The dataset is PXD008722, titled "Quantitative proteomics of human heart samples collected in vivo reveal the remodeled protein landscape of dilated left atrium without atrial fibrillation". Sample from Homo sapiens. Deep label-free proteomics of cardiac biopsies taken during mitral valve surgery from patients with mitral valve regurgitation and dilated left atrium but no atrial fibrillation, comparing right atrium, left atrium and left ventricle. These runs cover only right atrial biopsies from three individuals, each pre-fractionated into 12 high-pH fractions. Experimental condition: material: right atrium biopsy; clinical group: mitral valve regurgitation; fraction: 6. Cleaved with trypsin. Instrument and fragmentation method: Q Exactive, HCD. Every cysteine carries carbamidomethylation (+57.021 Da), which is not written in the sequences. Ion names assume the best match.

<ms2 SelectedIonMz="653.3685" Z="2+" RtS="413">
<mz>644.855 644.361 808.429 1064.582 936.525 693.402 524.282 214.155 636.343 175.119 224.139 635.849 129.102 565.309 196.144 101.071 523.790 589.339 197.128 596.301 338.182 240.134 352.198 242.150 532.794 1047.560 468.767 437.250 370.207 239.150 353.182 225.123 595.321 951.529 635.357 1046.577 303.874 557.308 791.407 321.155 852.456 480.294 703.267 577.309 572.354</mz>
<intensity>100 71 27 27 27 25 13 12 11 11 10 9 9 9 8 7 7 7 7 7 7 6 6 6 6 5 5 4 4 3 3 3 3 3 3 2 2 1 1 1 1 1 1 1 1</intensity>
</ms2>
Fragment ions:
101.071,a1
175.119,y1
214.155,a2
224.139,b2-H2O
225.123,b2-NH3
242.150,b2
321.155,y2-NH3
338.182,y2
352.198,b3-H2O
353.182,b3-NH3
370.207,b3
437.250,y3
468.767,y7²⁺
480.294,b4-H2O
523.790,y8-H2O²⁺
524.282,y8-NH3²⁺
532.794,y8²⁺
557.308,b9-H2O²⁺
565.309,y4
589.339,y9²⁺
595.321,b5-H2O
596.301,b5-NH3
644.361,parent-H2O²⁺
644.855,parent-NH3²⁺
693.402,y5
791.407,y6-NH3
808.429,y6
852.456,b7-NH3
936.525,y7
951.529,b8-NH3
1046.577,y8-H2O
1047.560,y8-NH3
1064.582,y8
Interpretation: QLQKDKQVYR
ID confidence: 99%
PTMs: none | Elemental formula: C57H96N18O17 | Theoretical neutral mass: 1304.7201 Da | Precursor error: +1.8 ppm | Share of listed intensity explained: 87% | Backbone bonds with an ion: 9 of 9 | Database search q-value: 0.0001